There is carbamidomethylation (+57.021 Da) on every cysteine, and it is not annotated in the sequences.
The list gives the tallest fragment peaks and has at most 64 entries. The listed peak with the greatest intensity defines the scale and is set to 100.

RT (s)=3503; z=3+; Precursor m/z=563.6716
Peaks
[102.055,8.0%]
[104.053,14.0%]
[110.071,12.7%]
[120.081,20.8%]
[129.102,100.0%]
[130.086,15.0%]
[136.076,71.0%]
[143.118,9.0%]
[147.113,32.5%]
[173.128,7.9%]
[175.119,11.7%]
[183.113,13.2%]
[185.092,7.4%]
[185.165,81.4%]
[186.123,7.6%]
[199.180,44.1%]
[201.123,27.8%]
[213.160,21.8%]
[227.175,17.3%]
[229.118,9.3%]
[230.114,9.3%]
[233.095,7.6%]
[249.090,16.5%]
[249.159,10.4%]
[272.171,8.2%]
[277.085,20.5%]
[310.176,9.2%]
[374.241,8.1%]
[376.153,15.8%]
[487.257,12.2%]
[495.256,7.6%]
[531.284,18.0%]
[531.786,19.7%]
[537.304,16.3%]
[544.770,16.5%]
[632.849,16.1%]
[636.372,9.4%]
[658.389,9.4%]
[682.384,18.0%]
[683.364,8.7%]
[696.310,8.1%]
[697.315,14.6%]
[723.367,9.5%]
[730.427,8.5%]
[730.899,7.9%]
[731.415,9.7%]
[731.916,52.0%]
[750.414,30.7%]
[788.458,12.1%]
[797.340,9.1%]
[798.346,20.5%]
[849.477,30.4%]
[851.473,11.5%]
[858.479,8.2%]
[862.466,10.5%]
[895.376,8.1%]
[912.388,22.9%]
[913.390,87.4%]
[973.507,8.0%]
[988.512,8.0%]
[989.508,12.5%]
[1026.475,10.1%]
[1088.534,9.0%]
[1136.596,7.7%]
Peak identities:
129.102 → y1-H2O+
136.076 → Y immonium
731.916 → y13++
199.180 → a2+
147.113 → y1+
682.384 → y12++
227.175 → b2+
632.849 → y11++
130.086 → y1-NH3+
788.458 → y14++
723.367 → y6+
310.176 → y2+
102.055 → E immonium
1136.596 → y10+
495.256 → y4+
Interpretation: IIVVKDAVKEVGQYK
Estimated probability: 0.99
Modified residues: none | Formula: C78H133N19O22 | Calculated mass: 1687.9873 Da | Precursor mass error: +3.4 ppm | Intensity explained: 35% | Backbone bonds with an ion: 9 of 14 | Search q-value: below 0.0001 | Species: Bacteroides intestinalis | Precursor neutral mass: 1687.993 Da | Residues the ladder does not order: D6-K9, E10-V11, G12-Q13

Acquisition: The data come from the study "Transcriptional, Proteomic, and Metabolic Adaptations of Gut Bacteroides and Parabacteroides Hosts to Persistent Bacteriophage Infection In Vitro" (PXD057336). Peptides were generated by digestion with trypsin. Instrument = Orbitrap Exploris 480; fragmentation = HCD.